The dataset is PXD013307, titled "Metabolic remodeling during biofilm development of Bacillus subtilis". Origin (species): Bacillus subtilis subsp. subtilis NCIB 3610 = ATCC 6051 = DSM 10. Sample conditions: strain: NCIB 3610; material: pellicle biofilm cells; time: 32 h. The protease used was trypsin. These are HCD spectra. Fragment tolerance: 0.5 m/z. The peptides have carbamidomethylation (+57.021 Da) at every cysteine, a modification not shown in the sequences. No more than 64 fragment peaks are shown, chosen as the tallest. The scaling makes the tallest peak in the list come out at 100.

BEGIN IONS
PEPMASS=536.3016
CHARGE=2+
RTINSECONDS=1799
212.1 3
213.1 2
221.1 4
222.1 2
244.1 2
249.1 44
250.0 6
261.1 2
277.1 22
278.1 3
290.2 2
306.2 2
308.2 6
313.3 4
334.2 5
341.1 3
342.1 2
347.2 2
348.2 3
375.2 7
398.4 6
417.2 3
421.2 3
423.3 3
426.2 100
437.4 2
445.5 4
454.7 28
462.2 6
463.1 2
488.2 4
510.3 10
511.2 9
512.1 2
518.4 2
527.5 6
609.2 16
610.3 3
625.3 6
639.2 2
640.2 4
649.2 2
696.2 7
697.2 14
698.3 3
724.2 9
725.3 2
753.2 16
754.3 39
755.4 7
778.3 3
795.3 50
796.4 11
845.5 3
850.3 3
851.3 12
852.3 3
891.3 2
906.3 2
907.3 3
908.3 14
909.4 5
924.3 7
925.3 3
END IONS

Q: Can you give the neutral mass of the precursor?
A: M = (m/z − 1.00728) × 2 = 1070.589 Da.

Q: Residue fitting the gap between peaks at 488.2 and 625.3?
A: The gap equals 137.1 and corresponds to histidine (H), which has a residue mass of 137.1.

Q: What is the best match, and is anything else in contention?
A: YLGLHINNK, 0.99

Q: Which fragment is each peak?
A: a2 at 249.1; y2 at 261.1; b2 at 277.1; b3 at 334.2; y3 at 375.2; y4 at 488.2; y5 at 625.3; b6 at 697.2; b6 isotope at 698.3; y7-NH3 at 778.3; y7 at 795.3; y7 isotope at 796.4; y8 or b8-NH3 at 908.3

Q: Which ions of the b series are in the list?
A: b2, b3 and b6.